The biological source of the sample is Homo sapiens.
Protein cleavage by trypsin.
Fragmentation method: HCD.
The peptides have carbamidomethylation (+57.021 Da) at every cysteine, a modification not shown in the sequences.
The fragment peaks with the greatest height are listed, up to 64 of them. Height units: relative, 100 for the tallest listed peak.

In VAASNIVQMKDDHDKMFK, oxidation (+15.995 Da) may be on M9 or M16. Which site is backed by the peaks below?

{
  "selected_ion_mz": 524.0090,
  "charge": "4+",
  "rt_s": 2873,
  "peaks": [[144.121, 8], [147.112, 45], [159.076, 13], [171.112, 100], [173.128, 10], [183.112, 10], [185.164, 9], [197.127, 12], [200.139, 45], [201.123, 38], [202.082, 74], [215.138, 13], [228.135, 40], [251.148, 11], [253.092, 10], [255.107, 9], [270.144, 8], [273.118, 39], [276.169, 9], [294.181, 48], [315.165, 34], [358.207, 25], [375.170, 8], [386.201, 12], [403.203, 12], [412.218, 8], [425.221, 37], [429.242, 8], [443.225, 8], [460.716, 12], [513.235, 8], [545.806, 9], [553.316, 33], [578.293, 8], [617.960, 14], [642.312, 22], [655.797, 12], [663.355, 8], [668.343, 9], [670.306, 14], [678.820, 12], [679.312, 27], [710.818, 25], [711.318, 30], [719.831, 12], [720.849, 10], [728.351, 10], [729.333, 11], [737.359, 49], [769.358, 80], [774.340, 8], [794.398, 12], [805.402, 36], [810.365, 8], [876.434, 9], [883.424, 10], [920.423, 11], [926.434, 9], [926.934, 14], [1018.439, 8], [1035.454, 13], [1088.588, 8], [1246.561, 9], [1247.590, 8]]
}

The modification lies on M9, hence VAASNIVQM[+15.9949]KDDHDKMFK. Evidence: y4 at 553.316, y6 at 805.402 and y8 at 1035.454. Fits M9. Does not fit M16.

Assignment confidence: high
Assignments: {"y1": 147.112, "y2": 294.181, "y3": 425.221, "y4": 553.316, "y5": 668.343, "y6": 805.402, "y6²⁺": 403.203, "y7": 920.423, "y7²⁺": 460.716, "y8": 1035.454, "y10²⁺": 655.797, "y11²⁺": 719.831, "y12²⁺": 769.358, "y15²⁺": 926.434, "y15³⁺": 617.960, "b2": 171.112, "b5": 443.225, "y2-H2O": 276.169, "y11-H2O²⁺": 710.818, "y11-NH3²⁺": 711.318, "y12-CH4SO²⁺": 737.359, "b11-H2O²⁺": 578.293, "AS internal": 159.076, "NI-CO internal": 200.139, "SN internal": 202.082, "NI internal": 228.135, "DH internal": 253.092, "ASN-H2O internal": 255.107, "ASN internal": 273.118, "SNI internal": 315.165, "VQM[+15.9949] internal": 375.170, "ASNI internal": 386.201, "y15²⁺ isotope": 926.934}